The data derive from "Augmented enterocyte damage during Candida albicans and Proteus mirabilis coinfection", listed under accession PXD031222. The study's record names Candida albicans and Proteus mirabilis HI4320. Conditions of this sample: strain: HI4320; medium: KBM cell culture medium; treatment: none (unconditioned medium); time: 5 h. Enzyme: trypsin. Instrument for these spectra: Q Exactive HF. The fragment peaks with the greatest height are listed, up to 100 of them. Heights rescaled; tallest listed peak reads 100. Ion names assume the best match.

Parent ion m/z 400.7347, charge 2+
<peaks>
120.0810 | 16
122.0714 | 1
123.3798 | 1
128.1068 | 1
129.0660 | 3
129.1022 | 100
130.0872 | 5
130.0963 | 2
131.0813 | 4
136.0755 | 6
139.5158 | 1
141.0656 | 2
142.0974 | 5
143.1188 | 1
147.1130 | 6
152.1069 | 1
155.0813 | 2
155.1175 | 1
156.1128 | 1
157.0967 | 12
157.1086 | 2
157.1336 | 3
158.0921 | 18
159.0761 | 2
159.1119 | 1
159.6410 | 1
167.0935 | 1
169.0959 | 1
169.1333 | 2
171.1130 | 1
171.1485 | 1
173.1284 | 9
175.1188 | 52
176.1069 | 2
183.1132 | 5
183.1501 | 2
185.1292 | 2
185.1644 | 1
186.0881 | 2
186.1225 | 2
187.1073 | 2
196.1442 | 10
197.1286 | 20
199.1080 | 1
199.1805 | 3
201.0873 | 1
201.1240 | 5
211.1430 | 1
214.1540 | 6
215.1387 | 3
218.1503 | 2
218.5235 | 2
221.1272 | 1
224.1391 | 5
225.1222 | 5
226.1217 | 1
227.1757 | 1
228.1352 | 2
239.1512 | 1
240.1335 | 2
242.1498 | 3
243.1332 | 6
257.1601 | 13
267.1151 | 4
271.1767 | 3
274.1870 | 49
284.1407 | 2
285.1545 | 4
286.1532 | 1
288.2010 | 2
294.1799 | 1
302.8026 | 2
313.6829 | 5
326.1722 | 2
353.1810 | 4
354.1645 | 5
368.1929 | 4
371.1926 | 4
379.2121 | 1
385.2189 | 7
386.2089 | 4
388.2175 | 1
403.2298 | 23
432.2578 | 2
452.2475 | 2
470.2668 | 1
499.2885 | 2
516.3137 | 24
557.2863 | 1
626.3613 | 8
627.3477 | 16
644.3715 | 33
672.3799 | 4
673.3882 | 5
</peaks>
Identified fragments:
| m/z | ion |
|---|---|
| 129.1022 | a2+ |
| 175.1188 | y1+ |
| 274.1870 | y2+ |
| 644.3715 | y5+ |
| 516.3137 | y4+ |
| 403.2298 | y3+ |
| 158.0921 | y1-NH3+ |
| 627.3477 | y5-NH3+ |
| 257.1601 | a3+ |
| 157.0967 | b2+ |
| 385.2189 | y3-H2O+ |
| 214.1540 | int. QL-CO |
| 243.1332 | int. LE |
| 313.6829 | y5-H2O++ |
| 225.1222 | int. LE-H2O |
| 353.1810 | int. QLE-H2O |
| 371.1926 | int. QLE |
| 285.1545 | b3+ |
| 242.1498 | int. QL |
| 215.1387 | int. LE-CO |
| 157.1086 | y1-H2O+ |
| 499.2885 | y4-NH3+ |
| 228.1352 | int. VQ |
Possible peptides:
1. GVQLEVR (prob. 98%)
Modified residues: none; Molecular formula: C34H61N11O11; Calculated monoisotopic mass: 799.4552 Da; Precursor mass error: -0.4 ppm; Share of listed intensity explained: 65%; Protein's organism: Proteus mirabilis; Order not fixed by the main ion series: G1-V2